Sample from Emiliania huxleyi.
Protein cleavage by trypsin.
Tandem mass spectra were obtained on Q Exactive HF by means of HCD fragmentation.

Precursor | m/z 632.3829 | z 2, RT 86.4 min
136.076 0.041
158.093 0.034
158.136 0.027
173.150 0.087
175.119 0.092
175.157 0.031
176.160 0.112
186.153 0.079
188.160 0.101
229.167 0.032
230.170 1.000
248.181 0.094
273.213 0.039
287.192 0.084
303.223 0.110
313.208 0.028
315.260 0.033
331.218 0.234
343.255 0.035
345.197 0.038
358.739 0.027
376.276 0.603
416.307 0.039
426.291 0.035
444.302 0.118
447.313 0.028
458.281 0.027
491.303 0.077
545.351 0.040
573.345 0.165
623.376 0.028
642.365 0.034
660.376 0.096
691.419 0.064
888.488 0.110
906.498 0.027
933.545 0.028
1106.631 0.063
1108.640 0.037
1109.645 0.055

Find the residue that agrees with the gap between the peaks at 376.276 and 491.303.
Gap 115.027: aspartate (D), residue mass 115.027.

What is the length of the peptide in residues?
Residues: 7.

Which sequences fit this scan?
(tmt)-TLESIDK(tmt), very strong

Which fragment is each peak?
376.276 (y1), 491.303 (y2), 691.419 (y4), 933.545 (y6), 331.218 (b1), 444.302 (b2), 573.345 (b3), 660.376 (b4), 888.488 (b6), 426.291 (b2-H2O), 642.365 (b4-H2O), 303.223 (a1), 416.307 (a2), 545.351 (a3), 623.376 (parent-H2O^2), 230.170 (intact tag)

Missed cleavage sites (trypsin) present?
No.

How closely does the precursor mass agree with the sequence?
Taking 632.3817 as the calculated m/z, the error equals +2.0 ppm.

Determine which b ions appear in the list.
b1, b2, b3, b4 and b6.

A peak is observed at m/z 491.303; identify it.
m/z 491.303 is due to y2, that is, the last 2 residues (DK), charge 1+.